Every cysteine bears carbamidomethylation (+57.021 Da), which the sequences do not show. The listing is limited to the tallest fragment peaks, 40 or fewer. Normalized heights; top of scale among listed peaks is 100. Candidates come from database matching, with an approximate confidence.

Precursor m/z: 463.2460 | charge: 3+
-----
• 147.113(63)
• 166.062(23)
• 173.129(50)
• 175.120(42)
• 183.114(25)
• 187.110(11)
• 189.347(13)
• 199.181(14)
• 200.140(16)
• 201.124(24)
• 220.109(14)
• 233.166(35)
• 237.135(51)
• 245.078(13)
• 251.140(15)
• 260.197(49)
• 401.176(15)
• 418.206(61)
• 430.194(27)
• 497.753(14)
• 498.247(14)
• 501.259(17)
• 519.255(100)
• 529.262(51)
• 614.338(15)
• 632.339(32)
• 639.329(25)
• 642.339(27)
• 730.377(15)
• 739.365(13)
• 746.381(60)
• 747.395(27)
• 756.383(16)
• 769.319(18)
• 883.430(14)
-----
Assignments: y1 +R 175.12, y3 +NE 418.21, y4 +T 519.26, y5 +L 632.34, y6 +N 746.38, b4 430.19, b5 +V 529.26, b6 +I 642.34, b7 +N 756.38, y3-NH3 401.18, b7-NH3 739.37, internal ED 245.08
Best match: GKEDVINLTNER
Posterior probability: 99%
Formula: C57H98N18O22 | Theoretical neutral mass: 1386.7103 Da | Mass error: +4.2 ppm | Matched intensity: 45% | Backbone bonds with an ion: 7 of 11 | Neutral mass: 1386.716 Da

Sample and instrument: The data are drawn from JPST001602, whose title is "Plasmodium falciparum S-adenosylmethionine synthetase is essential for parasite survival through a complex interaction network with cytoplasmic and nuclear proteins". The sample: organism: Plasmodium falciparum; strain: NF54; extract: streptavidin pull-down of biotinylated proteins; method: nanoLC-MS/MS Orbitrap Exploris 480 DDA positive mode. Enzyme: trypsin. The peptide ions were fragmented by HCD.